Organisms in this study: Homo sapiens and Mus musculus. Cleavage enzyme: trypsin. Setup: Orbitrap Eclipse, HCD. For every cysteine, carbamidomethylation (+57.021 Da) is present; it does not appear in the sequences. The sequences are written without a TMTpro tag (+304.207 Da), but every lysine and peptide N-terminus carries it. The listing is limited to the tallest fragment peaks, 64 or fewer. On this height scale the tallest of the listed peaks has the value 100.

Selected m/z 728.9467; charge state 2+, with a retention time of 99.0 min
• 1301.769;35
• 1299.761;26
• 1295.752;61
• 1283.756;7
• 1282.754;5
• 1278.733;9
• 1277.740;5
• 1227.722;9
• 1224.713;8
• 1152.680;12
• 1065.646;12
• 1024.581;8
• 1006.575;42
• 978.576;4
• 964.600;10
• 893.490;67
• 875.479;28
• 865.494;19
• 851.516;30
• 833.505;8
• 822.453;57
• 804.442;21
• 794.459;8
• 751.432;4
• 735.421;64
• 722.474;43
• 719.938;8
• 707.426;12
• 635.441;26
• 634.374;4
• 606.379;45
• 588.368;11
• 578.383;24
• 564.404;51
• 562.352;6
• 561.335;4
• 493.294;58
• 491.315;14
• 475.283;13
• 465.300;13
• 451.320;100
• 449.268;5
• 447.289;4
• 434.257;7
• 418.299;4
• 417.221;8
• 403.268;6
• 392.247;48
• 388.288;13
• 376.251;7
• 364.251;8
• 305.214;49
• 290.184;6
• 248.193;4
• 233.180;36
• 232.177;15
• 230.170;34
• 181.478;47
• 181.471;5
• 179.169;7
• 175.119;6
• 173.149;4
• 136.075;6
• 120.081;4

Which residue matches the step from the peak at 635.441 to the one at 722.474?
The spacing of 87.033 matches serine (S), whose residue mass is 87.032.

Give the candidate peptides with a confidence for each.
STIESALK [99%]

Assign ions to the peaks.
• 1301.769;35 ?
• 1299.761;26 ?
• 1295.752;61 ?
• 1283.756;7 ?
• 1282.754;5 ?
• 1278.733;9 ?
• 1277.740;5 ?
• 1227.722;9 ?
• 1224.713;8 ?
• 1152.680;12 ?
• 1065.646;12 y7
• 1024.581;8 ?
• 1006.575;42 b7
• 978.576;4 a7
• 964.600;10 y6
• 893.490;67 b6
• 875.479;28 b6-H2O
• 865.494;19 a6
• 851.516;30 y5
• 833.505;8 y5-H2O
• 822.453;57 b5
• 804.442;21 b5-H2O
• 794.459;8 a5
• 751.432;4 ?
• 735.421;64 b4
• 722.474;43 y4
• 719.938;8 p-H2O^2
• 707.426;12 a4
• 635.441;26 y3
• 634.374;4 ?
• 606.379;45 b3
• 588.368;11 b3-H2O
• 578.383;24 a3
• 564.404;51 y2
• 562.352;6 ?
• 561.335;4 ?
• 493.294;58 b2
• 491.315;14 ?
• 475.283;13 b2-H2O
• 465.300;13 a2
• 451.320;100 y1
• 449.268;5 ?
• 447.289;4 ?
• 434.257;7 ?
• 418.299;4 ?
• 417.221;8 ?
• 403.268;6 ?
• 392.247;48 b1
• 388.288;13 ?
• 376.251;7 ?
• 364.251;8 a1
• 305.214;49 intact tag
• 290.184;6 ?
• 248.193;4 ?
• 233.180;36 ?
• 232.177;15 ?
• 230.170;34 ?
• 181.478;47 ?
• 181.471;5 ?
• 179.169;7 ?
• 175.119;6 ?
• 173.149;4 ?
• 136.075;6 ?
• 120.081;4 ?

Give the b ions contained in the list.
b1, b2, b3, b4, b5, b6 and b7.

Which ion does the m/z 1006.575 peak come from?
The ion b7 accounts for m/z 1006.575: the first 7 residues (STIESAL), charge 1+.

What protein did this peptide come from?
Translational activator of cytochrome c oxidase 1 (Taco1, Q8K0Z7, Mus musculus), residues 117 to 124.

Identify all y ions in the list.
y1, y2, y3, y4, y5, y6 and y7.